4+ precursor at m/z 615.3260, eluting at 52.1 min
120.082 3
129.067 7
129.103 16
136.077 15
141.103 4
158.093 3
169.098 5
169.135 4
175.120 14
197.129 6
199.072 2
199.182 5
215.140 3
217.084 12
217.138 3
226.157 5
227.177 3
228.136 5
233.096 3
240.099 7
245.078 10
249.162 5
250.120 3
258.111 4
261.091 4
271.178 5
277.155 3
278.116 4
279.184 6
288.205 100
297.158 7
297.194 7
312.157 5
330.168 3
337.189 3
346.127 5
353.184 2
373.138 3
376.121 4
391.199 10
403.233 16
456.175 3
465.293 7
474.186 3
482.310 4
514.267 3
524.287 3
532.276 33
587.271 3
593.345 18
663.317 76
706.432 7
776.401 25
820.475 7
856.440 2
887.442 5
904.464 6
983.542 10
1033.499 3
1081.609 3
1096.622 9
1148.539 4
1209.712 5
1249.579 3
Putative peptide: KPAPAQLNYLLTDEQIMEDLR (firm, 99%)
Modifications: none
Calculated monoisotopic mass: 2457.2574 Da
Error: +7.1 ppm
Share of listed intensity explained: 90%
Bond coverage: 17 of 20
Protein: Sin3 histone deacetylase corepressor complex component SDS3 (SUDS3, Q9H7L9)
Stretches of unproven order: K1-P2, P4-Q6
Identified fragments: y1 175.120, y2 288.205, y3 403.233, y4 532.276, y5 663.317, y6 776.401, y7 904.464, y8 1033.499, y9 1148.539, y10 1249.579, b2 226.157, b3 297.194, b6 593.345, b7 706.432, b8 820.475, b9 983.542, b10 1096.622, b11 1209.712, y1-NH3 158.093, y2-NH3 271.178, y4-H2O 514.267, y7-NH3 887.442, b3-H2O 279.184, PA-CO internal 141.103, PA internal 169.098, LT-H2O internal 197.129, TD-H2O internal 199.072, LL-CO internal 199.182, LT internal 215.140, TD internal 217.084, LL internal 227.177, LN internal 228.136, ME-CO internal 233.096, EQ-H2O internal 240.099, DE internal 245.078, YL-CO internal 249.162, NY-CO internal 250.120, EQ internal 258.111, ME internal 261.091, YL internal 277.155, NY internal 278.116, PAQ internal 297.158, LTD-H2O internal 312.157, LTD internal 330.168, PAPA internal 337.189, TDE internal 346.127, DEQ internal 373.138, MED internal 376.121, LNY internal 391.199, TDEQ internal 474.186, PAQLN internal 524.287, Y immonium 136.077

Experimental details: Sample from Homo sapiens. The protease here was trypsin. Fragmented using HCD.